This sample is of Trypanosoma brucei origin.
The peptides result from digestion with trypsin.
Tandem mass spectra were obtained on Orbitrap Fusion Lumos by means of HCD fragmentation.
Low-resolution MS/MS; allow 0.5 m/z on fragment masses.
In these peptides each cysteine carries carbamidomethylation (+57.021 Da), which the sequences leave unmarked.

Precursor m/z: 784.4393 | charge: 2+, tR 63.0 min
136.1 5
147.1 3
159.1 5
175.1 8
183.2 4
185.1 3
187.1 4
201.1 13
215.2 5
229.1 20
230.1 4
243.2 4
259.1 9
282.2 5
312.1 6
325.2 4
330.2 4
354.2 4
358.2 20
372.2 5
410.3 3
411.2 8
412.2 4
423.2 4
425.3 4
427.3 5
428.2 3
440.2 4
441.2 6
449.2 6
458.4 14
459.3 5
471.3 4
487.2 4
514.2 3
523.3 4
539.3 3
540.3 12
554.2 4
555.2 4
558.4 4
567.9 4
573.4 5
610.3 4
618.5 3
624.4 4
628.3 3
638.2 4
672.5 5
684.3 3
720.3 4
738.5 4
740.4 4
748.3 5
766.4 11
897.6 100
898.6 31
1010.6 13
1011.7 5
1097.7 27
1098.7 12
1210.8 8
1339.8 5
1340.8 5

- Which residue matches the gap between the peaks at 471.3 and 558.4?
  The gap amounts to 87.1; the matching residue is serine (S) at residue mass 87.0.

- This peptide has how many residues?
  Peptide length = 14 residues.

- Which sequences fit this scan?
  VEELSLPQVDALVR, probability 99%

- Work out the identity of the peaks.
  y_1 175.1, a_2 201.1, b_2 229.1, a_3 330.2, b_3 358.2, y_4 458.4, y_4 isotope 459.3, b_4 471.3, b_5-H2O 540.3, b_5 558.4, y_5 573.4, y_6 672.5, a_7 740.4, y_8 897.6, y_8 isotope 898.6, y_9 1010.6, y_9 isotope 1011.7, y_10 1097.7, y_10 isotope 1098.7, y_11 1210.8, y_12 1339.8, y_12 isotope 1340.8

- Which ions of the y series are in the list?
  y1, y4, y5, y6, y8, y9, y10, y11 and y12.

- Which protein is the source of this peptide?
  Uncharacterized protein (Tb09.160.3220, Q38F80), residues 1252 to 1265.

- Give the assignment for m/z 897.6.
  m/z 897.6 is identified as y_8, representing the last 8 residues (PQVDALVR), charge 1+.

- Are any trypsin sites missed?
  Zero.